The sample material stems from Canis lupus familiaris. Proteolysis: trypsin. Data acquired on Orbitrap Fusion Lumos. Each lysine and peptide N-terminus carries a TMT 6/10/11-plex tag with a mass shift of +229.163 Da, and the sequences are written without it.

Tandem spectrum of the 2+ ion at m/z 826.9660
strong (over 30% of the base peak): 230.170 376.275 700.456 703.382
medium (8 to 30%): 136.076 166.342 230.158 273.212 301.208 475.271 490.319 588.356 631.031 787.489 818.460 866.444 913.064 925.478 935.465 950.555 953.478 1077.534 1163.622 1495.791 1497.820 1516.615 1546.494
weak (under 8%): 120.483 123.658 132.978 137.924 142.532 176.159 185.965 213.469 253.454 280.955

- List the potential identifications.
  * ASSIDYSPLNK 99%

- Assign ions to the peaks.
  376.275 (y(1)), 490.319 (y(2)), 700.456 (y(4)), 787.489 (y(5)), 950.555 (y(6)), 301.208 (b(1)), 475.271 (b(3)), 588.356 (b(4)), 703.382 (b(5)), 866.444 (b(6)), 953.478 (b(7)), 1163.622 (b(9)), 935.465 (b(7)-H2O), 273.212 (a(1)), 925.478 (a(7)), 818.460 (p-NH3^2), 136.076 (Imm-Y), 230.170 (intact tag)